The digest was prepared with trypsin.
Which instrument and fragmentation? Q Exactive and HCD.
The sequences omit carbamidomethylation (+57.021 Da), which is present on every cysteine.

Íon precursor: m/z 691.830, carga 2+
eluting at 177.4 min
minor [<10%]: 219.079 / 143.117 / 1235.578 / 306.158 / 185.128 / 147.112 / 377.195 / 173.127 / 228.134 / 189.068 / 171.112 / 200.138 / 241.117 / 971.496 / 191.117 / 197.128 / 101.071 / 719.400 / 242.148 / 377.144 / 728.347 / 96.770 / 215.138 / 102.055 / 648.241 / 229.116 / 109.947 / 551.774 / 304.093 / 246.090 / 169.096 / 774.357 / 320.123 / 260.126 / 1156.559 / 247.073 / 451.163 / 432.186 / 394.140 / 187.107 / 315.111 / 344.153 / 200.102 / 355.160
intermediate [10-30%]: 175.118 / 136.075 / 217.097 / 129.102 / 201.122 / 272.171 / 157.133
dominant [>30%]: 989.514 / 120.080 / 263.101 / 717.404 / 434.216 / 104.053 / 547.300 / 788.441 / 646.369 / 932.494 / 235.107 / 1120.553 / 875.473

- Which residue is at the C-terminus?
  R, that is, arginine.

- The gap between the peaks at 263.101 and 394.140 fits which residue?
  The spacing of 131.039 matches methionine (M), whose residue mass is 131.040.

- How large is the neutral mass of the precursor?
  1381.645 Da = 2 × (m/z − 1.00728).

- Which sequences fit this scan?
  FDMGGSAAVLGAMR
Probability correct: 0.99

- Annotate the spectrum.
    989.51 y11
  120.08 imm(F)
  263.10 b2
  717.40 y7
  434.22 y4
  104.05 imm(M)
  547.30 y5
  788.44 y8
  646.37 y6
  932.49 y10
  235.11 a2
  1120.55 y12
  875.47 y9
  175.12 y1
  219.08 int(DM-28)
  143.12 int(AV-28)
  1235.58 y13
  306.16 y2
  377.20 y3
  189.07 int(MG)
  171.11 int(AV)
  971.50 y11-18
  242.15 int(AAV)
  648.24 b7-18
  551.77 y12-18^2
  304.09 int(DMG)
  246.09 int(MGG)
  247.07 int(DM)
  451.16 b4
  394.14 b3

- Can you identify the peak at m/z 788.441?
  m/z 788.441 = y8; the last 8 residues (AAVLGAMR), charge 1+.

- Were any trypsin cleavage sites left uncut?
  It has none.

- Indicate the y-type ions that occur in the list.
  y1, y2, y3, y4, y5, y6, y7, y8, y9, y10, y11, y12 and y13.

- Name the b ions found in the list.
  b2, b3 and b4.